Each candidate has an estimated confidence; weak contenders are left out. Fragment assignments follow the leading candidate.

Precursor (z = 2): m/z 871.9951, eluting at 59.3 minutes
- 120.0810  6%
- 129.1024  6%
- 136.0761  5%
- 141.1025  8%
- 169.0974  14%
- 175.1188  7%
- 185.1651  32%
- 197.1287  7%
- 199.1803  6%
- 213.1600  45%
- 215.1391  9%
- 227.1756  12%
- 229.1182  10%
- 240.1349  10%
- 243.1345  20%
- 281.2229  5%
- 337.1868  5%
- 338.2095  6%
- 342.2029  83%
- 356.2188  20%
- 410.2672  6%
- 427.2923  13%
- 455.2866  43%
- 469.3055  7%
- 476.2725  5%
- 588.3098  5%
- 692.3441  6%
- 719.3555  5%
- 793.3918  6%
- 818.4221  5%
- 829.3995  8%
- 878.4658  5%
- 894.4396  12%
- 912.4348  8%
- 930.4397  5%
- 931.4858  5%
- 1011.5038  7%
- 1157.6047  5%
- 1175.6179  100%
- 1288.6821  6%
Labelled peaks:
1175.6179 → y11
342.2029 → b3
213.1600 → b2
455.2866 → b4
185.1651 → a2
356.2188 → int ELI
243.1345 → int EL
169.0974 → int PA
427.2923 → a4
894.4396 → y8
227.1756 → int LI
229.1182 → int VE
215.1391 → int LT
141.1025 → int PA-CO
197.1287 → int LT-H2O
793.3918 → y7
199.1803 → int LI-CO
129.1024 → y1-H2O
1288.6821 → y12
338.2095 → int ELI-H2O
692.3441 → y6
1157.6047 → y11-H2O
588.3098 → y11++
476.2725 → y4
Proposed peptide: LVELIPALTTSEETVK, probability 99%
Modifications: none; Monoisotopic mass: 1741.9713 Da; Error: +2.5 ppm; Bonds covered: 8 of 15; Neutral mass: 1741.976 Da; Residues the ladder does not order: L1-V2, P6-L8, S11-E12, E13-K16

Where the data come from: Sample: Streptomyces peucetius subsp. caesius. Digested with trypsin. MS instrument: Q Exactive HF | fragmentation: HCD.